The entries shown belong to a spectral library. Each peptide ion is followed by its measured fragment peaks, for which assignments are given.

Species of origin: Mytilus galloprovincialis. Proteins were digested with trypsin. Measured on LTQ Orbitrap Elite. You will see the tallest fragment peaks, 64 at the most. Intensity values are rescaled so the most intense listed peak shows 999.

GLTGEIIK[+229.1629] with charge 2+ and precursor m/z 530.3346
102.055 80 imm E
110.071 38
120.081 64
136.076 50
141.066 62
143.118 750 a2
159.077 313
171.113 228 b2
175.119 77
183.113 38
187.071 171
197.128 133
215.139 106
226.155 59
227.139 60
230.170 349 tag ion
242.187 72
243.134 47
251.247 227
253.241 170
253.254 322
254.150 136 b3-18
255.134 55
255.248 343
257.255 716
257.268 180
259.262 410
259.274 190
261.269 645
270.109 73 int TGE-18
272.162 69 b3
283.177 50
288.119 375 int TGE
311.172 61 b4-18
322.760 37
329.182 42 b4
355.198 41
359.249 37 y1-17
375.275 37
376.276 960 y1
386.261 43
420.925 38
430.231 43
433.298 50
440.215 88 b5-18
455.261 102
488.356 37
489.360 999 y2
598.008 44
602.444 481 y3
700.404 50
731.491 108 y4
783.381 40
788.508 207 y5
790.447 49
796.408 42
812.119 39
864.796 43
889.555 70 y6
904.168 40
923.752 40
949.319 45
964.170 54
978.128 48
Conf.: secure, 99%

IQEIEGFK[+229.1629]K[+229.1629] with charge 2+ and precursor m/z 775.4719
137.137 28
163.666 26
173.150 29
197.128 50
225.123 53 b2-17
230.113 39
230.170 436 tag ion
241.082 42
242.150 276 b2
253.254 999
255.248 676
255.261 337
257.255 443
258.108 115
259.262 549
261.268 674
330.269 27
338.318 31
353.935 27
354.165 32 b3-17
371.193 217 b3
376.276 149 y1
421.600 26
423.686 26
461.875 30
471.849 28
473.312 27
483.243 28
520.217 32
552.742 34
579.413 44
599.494 29
634.049 32
725.481 40
733.531 69 y2
740.408 32
780.495 44
796.949 33
813.838 36
834.193 44
841.875 42
880.603 45 y3
888.178 34
912.551 46
937.627 218 y4
1019.910 42
1066.669 229 y5
1089.256 37
1133.544 41
1141.370 37
1151.672 43
1174.662 50 b8
1180.752 45
1279.723 51
1281.742 46
1294.184 43
1308.789 60 y7
1320.764 58
1321.911 41
1391.809 39
1392.802 168
1395.818 48
1396.809 54
1522.395 43
Conf.: secure, 99%

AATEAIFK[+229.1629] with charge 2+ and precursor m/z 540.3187
102.054 140 imm E
110.071 402
120.081 165 imm F
133.043 127
136.076 889
143.081 76 b2
147.113 110
167.093 269
169.133 435
175.118 95
183.149 348
197.128 159
203.103 86
209.103 73
211.144 260
226.119 140 b3-18
230.170 563 tag ion
231.097 186
248.180 85
251.247 235
253.254 329
255.261 308
257.255 743
259.261 320
259.274 329
261.268 519
280.176 77
284.123 79
289.132 72
290.116 81
302.134 132
307.143 325
308.172 134
310.150 102
345.197 441
355.160 77 b4-18
373.172 78 b4
376.276 725 y1
378.180 195
402.218 632
419.242 120
428.203 103
523.344 999 y2
537.286 806
565.281 998
574.275 95
592.350 288
608.324 338
628.325 71
636.319 831
636.428 345 y3
660.340 165
686.406 152
703.319 184
707.464 252 y4
722.266 120
755.413 518
800.409 129
835.352 150
836.508 75 y5
868.500 174
922.452 100
924.457 114
1078.577 80
Conf.: secure, 99%

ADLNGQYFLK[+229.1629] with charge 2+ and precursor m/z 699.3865
101.071 85 imm Q
110.071 76
115.087 25
120.081 132 imm F
136.076 200 imm Y
141.066 98
144.077 27
159.076 82 a2
167.093 140
172.072 105
175.119 32
183.113 69
187.072 153 b2
189.098 75
200.140 32
201.123 196
211.108 43
228.134 107
229.118 54
230.170 467 tag ion
242.150 27
247.108 35
251.248 428
253.242 309
253.255 999
254.150 47
255.248 320
255.261 214
256.093 27
257.255 347
257.268 156
259.262 170
261.269 520
264.134 29
265.094 39
266.078 43
282.120 30
283.104 107
283.144 55
285.156 99 int LNG
300.130 85 int NGQ
300.155 61 b3
302.182 25
305.113 38
330.270 27
343.161 26 int DLN
349.150 35 int GQY
358.136 28
371.167 136
376.276 693 y1
386.261 29
393.234 41
400.181 39 int DLNG
401.146 29
423.199 81
463.308 35
471.219 57 b5
482.235 35
489.360 623 y2
506.318 37
636.429 576 y3
799.493 300 y4
898.545 67
984.573 84 y6
Conf.: secure, 99%